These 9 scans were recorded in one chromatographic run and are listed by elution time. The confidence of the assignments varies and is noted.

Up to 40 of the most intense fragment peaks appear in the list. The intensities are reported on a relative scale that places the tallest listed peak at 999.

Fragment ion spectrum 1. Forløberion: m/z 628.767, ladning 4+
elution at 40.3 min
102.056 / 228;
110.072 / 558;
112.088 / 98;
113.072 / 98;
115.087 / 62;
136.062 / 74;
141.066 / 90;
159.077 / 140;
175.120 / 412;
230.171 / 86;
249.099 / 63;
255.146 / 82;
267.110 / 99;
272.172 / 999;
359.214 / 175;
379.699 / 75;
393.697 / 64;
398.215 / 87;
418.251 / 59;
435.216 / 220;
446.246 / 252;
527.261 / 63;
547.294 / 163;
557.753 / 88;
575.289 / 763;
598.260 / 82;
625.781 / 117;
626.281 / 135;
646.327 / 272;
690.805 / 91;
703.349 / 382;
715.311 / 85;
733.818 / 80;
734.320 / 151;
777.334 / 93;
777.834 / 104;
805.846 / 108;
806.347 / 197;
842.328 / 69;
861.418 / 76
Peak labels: y1 at 175.120 | y2 at 272.172 | b1 at 359.214 | b2 at 446.246 | b3 at 575.289 | b4 at 646.327 | b5 at 703.349 | b7 at 861.418 | y2-NH3 at 255.146 | y4-H3PO4 at 398.215 | y5-H3PO4 at 527.261 | y8-H3PO4++ at 435.216 | y11-H3PO4++ at 625.781 | y13-H3PO4++ at 733.818 | y14-H3PO4++ at 777.334 | y15-H3PO4++ at 805.846 | a2 at 418.251 | a3 at 547.294 | internal-GT-H2O at 141.066 | internal-GT at 159.077 | internal-EH-H2O at 249.099 | internal-EH at 267.110 | immonium E at 102.056 | immonium H at 110.072 | immonium R-NH3 at 112.088 | whole tag at 230.171 | y11-H3PO4++ isotope at 626.281 | y14-H3PO4++ isotope at 777.834 | y15-H3PO4++ isotope at 806.347
Peptide call: [TMT6plex]-ESEAGTGSSEHEDGEREGS[Phospho]PR, probability 99%
Calculated mass: 2511.0350 Da
Cleavages seen: 8 of 20
Protein match: DmX-like protein 2 (Dmxl2, Q8BPN8)
Residues: 455-475
Residues whose order the peaks leave open: T6-G7, S8-S19

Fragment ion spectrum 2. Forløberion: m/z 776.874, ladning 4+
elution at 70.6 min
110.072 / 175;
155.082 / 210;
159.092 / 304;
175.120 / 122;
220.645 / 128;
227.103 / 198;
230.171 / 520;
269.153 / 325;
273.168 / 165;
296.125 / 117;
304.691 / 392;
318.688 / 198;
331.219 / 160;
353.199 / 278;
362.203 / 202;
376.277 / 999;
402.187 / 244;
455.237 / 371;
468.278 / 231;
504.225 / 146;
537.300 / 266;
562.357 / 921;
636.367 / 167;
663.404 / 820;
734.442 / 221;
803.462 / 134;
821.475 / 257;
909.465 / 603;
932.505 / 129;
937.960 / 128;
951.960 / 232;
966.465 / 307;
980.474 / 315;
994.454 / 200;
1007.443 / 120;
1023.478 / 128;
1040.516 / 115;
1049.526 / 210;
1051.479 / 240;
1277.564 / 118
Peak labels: y1 at 376.277 | y2 at 562.357 | y3 at 663.404 | y4 at 734.442 | y5 at 821.475 | y18++ at 1049.526 | b1 at 331.219 | b2 at 468.278 | b7 at 1007.443 | b7++ at 504.225 | y2-NH3++ at 273.168 | y5-H2O at 803.462 | y6-H2O at 932.505 | y18-H2O++ at 1040.516 | b3-H3PO4 at 537.300 | b3-H3PO4++ at 269.153 | b4-H3PO4 at 636.367 | b4-H3PO4++ at 318.688 | b5-H3PO4++ at 362.203 | b5-H2O++ at 402.187 | b7-H3PO4 at 909.465 | b7-H3PO4++ at 455.237 | b17-H3PO4++ at 951.960 | b18-H3PO4++ at 980.474 | internal-PG at 155.082 | internal-PE at 227.103 | immonium H at 110.072 | immonium W at 159.092 | whole tag at 230.171
Peptide call: [TMT6plex]-THS[Phospho]VSADPSC[Carbamidomethyl]RPGPGGQGPESATWK[TMT6plex], probability 95%
Calculated mass: 3103.4588 Da
Cleavages seen: 8 of 24
Protein match: Capping protein, Arp2/3 and myosin-I linker protein 2 (Carmil2, Q3V3V9)
Residues: 1154-1178
Residues whose order the peaks leave open: S3-D7, P8-E20

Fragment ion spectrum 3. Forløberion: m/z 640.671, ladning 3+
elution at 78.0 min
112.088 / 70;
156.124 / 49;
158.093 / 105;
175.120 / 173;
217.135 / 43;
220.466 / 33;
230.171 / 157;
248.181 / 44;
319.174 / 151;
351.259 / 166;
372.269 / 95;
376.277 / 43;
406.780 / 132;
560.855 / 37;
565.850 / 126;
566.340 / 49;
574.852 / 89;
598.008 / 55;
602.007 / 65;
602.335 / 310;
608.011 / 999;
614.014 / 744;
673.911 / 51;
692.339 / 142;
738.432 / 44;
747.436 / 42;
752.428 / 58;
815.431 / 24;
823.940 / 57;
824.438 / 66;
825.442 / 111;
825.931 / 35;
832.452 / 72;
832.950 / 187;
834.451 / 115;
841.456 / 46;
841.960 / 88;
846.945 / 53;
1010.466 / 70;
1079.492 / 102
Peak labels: y1 at 175.120 | y3 at 319.174 | y6 at 692.339 | y9 at 1010.466 | b2++ at 372.269 | y1-NH3 at 158.093 | y10-H3PO4 at 1079.492 | b3-H3PO4++ at 406.780 | b6-H3PO4++ at 565.850 | b9-H3PO4++ at 752.428 | prec-H3PO4+++ at 608.011 | immonium R-NH3 at 112.088 | whole tag at 230.171
Peptide call: [TMT6plex]-K[TMT6plex]RS[Phospho]FGNPFEGSR, probability 90%
Calculated mass: 1918.9820 Da
Cleavages seen: 5 of 11
Protein match: Calcium/calmodulin-dependent protein kinase kinase 2 (Camkk2, Q8C078)
Residues: 493-504
Residues whose order the peaks leave open: K1-R2, F4-N6, P7-E9, G10-S11

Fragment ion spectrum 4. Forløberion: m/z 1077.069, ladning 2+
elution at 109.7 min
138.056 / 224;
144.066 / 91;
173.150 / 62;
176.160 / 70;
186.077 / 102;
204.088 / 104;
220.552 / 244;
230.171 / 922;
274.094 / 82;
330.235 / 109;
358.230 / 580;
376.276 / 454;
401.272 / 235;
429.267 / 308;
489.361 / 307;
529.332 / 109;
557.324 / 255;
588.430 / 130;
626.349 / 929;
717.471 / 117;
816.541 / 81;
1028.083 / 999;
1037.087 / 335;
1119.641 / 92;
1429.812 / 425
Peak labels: y1 at 376.276 | y2 at 489.361 | y3 at 588.430 | y4 at 717.471 | y5 at 816.541 | y8 at 1119.641 | y12 at 1429.812 | b1 at 358.230 | b2 at 429.267 | b3 at 557.324 | b4-H3PO4 at 626.349 | a1 at 330.235 | a2 at 401.272 | a3 at 529.332 | prec-H3PO4++ at 1028.083 | whole tag at 230.171
Peptide call: [TMT6plex]-QAQS[Phospho]PGGVSSEVEVLK[TMT6plex], probability 99%
Calculated mass: 2152.1183 Da
Cleavages seen: 10 of 15
Protein match: Liprin-alpha-3 (Ppfia3, P60469)
Residues: 139-154
Residues whose order the peaks leave open: P5-V8, S9-E11

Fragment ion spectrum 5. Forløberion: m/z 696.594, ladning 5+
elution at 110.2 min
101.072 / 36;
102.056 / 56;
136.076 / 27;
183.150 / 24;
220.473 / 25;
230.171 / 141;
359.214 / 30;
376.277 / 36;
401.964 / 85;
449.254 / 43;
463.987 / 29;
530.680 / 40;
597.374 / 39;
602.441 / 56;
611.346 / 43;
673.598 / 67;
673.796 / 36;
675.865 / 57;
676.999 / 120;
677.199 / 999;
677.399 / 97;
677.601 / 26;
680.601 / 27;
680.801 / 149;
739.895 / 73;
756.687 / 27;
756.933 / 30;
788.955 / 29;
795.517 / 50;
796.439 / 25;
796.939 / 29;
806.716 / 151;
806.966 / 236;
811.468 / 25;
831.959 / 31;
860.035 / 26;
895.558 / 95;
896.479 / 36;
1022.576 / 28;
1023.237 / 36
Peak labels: y1 at 376.277 | y4++ at 602.441 | y4+++ at 401.964 | y6+++ at 463.987 | y8++ at 795.517 | y8+++ at 530.680 | y9++ at 860.035 | y10++ at 895.558 | y10+++ at 597.374 | b1 at 359.214 | b6-H3PO4++ at 449.254 | b9-H3PO4++ at 611.346 | b10-H3PO4++ at 675.865 | b11-H3PO4++ at 739.895 | b12-H3PO4++ at 796.439 | b13-H3PO4++ at 831.959 | b14-H3PO4++ at 896.479 | prec-H3PO4^5 at 676.999 | immonium Q at 101.072 | immonium E at 102.056 | whole tag at 230.171 | b12-H3PO4++ isotope at 796.939
Peptide call: [TMT6plex]-ELS[Phospho]AERPLNEQIAEAEADK[TMT6plex]IK[TMT6plex]K[TMT6plex], probability 99%
Calculated mass: 3477.9255 Da
Cleavages seen: 7 of 21
Protein match: Secretogranin-3 (Scg3, P47867)
Residues: 38-59
Residues whose order the peaks leave open: L2-I12, A15-E16, A17-D18, K19-K21

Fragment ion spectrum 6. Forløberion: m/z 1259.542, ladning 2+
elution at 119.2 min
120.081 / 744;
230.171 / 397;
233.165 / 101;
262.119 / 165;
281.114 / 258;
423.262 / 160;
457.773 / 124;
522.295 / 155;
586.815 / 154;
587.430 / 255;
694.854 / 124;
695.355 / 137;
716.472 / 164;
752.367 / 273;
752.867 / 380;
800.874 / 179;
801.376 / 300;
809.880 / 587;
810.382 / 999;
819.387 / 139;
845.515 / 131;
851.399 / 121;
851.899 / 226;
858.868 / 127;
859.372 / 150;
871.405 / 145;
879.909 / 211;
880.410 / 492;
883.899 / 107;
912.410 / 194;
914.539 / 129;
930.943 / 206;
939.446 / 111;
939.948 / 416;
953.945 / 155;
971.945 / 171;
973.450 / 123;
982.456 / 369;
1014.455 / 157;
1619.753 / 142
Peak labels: y2 at 281.114 | b1 at 587.430 | b2 at 716.472 | b3 at 845.515 | b10++ at 858.868 | b4-H3PO4 at 914.539 | b8-H3PO4++ at 694.854 | b9-H3PO4++ at 752.367 | b10-H3PO4++ at 809.880 | internal-GFG at 262.119 | immonium F at 120.081 | whole tag at 230.171 | b8-H3PO4++ isotope at 695.355 | b9-H3PO4++ isotope at 752.867 | b10-H3PO4++ isotope at 810.382 | b10++ isotope at 859.372
Peptide call: [TMT6plex]-K[TMT6plex]EES[Phospho]EESEDDM[Oxidation]GFGLFD, probability 99%
Calculated mass: 2517.0548 Da
Cleavages seen: 5 of 16
Protein match: Large ribosomal subunit protein P1 (Rplp1, P47955)
Residues: 98-114
Residues whose order the peaks leave open: S4-D10, M11-L15, F16-D17

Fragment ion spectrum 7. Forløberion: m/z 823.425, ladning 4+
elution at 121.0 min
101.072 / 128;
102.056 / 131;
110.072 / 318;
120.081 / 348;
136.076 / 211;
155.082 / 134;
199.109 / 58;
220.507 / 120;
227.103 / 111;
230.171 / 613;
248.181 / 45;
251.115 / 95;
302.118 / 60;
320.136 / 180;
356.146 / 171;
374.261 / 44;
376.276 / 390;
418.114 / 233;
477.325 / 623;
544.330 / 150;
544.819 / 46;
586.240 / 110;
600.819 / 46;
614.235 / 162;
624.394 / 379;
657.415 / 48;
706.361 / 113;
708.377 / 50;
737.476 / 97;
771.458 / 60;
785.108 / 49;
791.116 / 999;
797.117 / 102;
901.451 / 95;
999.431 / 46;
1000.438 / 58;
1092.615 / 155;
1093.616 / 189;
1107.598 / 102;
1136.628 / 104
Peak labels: y1 at 376.276 | y2 at 477.325 | y3 at 624.394 | y4 at 737.476 | y7 at 1092.615 | b2 at 251.115 | b3 at 418.114 | b5 at 614.235 | b9 at 999.431 | b3-H3PO4 at 320.136 | b9-H3PO4 at 901.451 | a5 at 586.240 | internal-PG at 155.082 | internal-PE-CO at 199.109 | internal-PE at 227.103 | internal-PGM[Oxidation] at 302.118 | internal-PEE at 356.146 | internal-K[TMT6plex]AD at 544.330 | internal-LK[TMT6plex]AD at 657.415 | immonium Q at 101.072 | immonium E at 102.056 | immonium H at 110.072 | immonium F at 120.081 | whole tag at 230.171 | b9 isotope at 1000.438 | y7 isotope at 1093.616
Peptide call: [Acetyl]-AHS[Phospho]PVQSGLPGM[Oxidation]QNLK[TMT6plex]ADPEELFTK[TMT6plex], probability 90%
Calculated mass: 3289.6460 Da
Cleavages seen: 9 of 24
Protein match: Serine/threonine-protein kinase 24 (Stk24, Q99KH8)
Residues: 2-26
Residues whose order the peaks leave open: A1-H2, P4-V5, Q6-L9, P10-D18, P19-E21

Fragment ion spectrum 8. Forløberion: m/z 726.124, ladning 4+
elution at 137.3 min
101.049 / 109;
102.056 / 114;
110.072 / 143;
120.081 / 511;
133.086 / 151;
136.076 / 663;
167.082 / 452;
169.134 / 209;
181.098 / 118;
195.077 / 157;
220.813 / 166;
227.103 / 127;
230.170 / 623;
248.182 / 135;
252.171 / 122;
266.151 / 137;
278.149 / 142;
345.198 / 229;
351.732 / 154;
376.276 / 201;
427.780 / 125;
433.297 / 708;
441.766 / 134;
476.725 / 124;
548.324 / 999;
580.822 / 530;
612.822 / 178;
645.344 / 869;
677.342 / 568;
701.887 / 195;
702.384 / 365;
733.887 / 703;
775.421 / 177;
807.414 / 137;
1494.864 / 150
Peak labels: y1 at 376.276 | y2 at 433.297 | y3 at 548.324 | b1 at 345.198 | b2++ at 351.732 | b6++ at 612.822 | b7++ at 677.342 | b8++ at 733.887 | b9++ at 807.414 | y3-NH3++ at 266.151 | immonium E at 102.056 | immonium F at 120.081 | immonium Y at 136.076 | whole tag at 230.170
Peptide call: [TMT6plex]-DK[TMT6plex]PM[Oxidation]YDEIFYTLS[Phospho]PVDGK[TMT6plex], probability 65%; alternatively [TMT6plex]-DK[TMT6plex]PM[Oxidation]YDEIFY[Phospho]TLSPVDGK[TMT6plex], probability 20%; alternatively [TMT6plex]-DK[TMT6plex]PM[Oxidation]YDEIFYT[Phospho]LSPVDGK[TMT6plex], probability 10%
The doubt is over which residue is modified.
Protein match: EH domain-containing protein 3 (Ehd3, Q9QXY6)
Residues: 444-461

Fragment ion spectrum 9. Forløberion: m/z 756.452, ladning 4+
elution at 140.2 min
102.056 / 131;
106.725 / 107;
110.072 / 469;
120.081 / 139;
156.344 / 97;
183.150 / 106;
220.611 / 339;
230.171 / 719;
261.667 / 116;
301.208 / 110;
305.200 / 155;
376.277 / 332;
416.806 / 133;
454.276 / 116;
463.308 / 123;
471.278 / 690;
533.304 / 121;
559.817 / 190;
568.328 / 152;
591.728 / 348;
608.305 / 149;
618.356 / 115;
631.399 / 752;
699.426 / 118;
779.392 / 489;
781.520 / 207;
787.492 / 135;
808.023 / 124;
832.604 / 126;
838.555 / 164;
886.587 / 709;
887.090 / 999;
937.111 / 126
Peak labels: y1 at 376.277 | y3 at 832.604 | y3++ at 416.806 | y8++ at 781.520 | y10++ at 886.587 | y11++ at 937.111 | b1 at 301.208 | b5 at 779.392 | b3-H3PO4 at 471.278 | b4-H3PO4 at 568.328 | immonium E at 102.056 | whole tag at 230.171 | y10++ isotope at 887.090
Peptide call: [TMT6plex]-ATS[Phospho]PLIEETPIGSIK[TMT6plex]DK[TMT6plex]VK[TMT6plex], probability 90%; alternatively [TMT6plex]-AT[Phospho]SPLIEETPIGSIK[TMT6plex]DK[TMT6plex]VK[TMT6plex], probability 10%
The doubt is over which residue is modified.
Calculated mass: 3021.7538 Da
Cleavages seen: 7 of 18
Protein match: Ankyrin-2 (Ank2, Q8C8R3)
Residues: 1720-1738
Residues whose order the peaks leave open: T2-L5, I6-E8, P10-I11, G12-D16, K17-V18

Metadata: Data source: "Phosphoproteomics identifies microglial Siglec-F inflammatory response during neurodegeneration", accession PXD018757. Organism of origin: Mus musculus. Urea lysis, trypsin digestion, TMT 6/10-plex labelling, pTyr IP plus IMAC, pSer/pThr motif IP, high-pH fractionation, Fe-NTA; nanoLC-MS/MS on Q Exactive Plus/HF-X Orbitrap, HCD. Conditions of this sample: method: TMT labelled, phosphopeptide enrichment, LC-MS/MS. Proteolytic enzyme: trypsin. Fragmentation technique: HCD.